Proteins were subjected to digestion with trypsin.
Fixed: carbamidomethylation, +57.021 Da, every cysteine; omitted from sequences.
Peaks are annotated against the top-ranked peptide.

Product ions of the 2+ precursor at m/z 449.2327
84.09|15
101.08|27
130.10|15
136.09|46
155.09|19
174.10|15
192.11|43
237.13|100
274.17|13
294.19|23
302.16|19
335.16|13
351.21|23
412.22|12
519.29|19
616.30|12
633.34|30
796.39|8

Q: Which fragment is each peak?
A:
- a(2), 237.13
- y(6), 633.34
- y(3), 351.21
- y(5), 519.29
- y(6)-NH3, 616.30
- y(7), 796.39

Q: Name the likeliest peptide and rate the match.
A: TYNAPGFK
Probability: 99%

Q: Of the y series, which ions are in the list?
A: y3, y5, y6 and y7.